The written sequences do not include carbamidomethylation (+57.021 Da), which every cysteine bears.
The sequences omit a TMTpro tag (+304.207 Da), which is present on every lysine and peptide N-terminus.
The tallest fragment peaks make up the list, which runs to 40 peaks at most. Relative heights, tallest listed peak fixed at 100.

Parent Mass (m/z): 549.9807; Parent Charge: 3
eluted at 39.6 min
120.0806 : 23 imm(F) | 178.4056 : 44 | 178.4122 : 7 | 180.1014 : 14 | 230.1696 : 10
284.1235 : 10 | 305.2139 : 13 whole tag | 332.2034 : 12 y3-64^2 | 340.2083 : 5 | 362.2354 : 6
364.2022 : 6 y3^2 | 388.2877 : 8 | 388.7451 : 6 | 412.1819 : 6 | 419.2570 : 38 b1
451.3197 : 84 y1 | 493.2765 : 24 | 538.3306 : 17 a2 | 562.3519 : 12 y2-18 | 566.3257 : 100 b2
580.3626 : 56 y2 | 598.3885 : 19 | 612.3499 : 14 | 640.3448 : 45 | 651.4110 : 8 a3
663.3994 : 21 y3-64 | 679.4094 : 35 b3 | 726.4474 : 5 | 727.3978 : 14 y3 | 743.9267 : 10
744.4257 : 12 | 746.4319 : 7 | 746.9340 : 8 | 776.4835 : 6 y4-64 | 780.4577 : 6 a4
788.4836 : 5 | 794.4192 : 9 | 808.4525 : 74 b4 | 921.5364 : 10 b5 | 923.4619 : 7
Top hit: NFIELM[Oxidation]EK (99%)
Mods: oxidation on M6; Molecular formula: C62[13C]14H124N12[15N]4O21S; Explained intensity: 66%; Bond coverage: 7 of 7; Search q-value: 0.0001; Organism: Homo sapiens; Measured neutral mass: 1646.920 Da

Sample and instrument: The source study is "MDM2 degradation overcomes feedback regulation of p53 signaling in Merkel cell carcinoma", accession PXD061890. Material from Homo sapiens was analysed. Digestion protease: trypsin. Spectra from Orbitrap Fusion Lumos, fragmentation method HCD.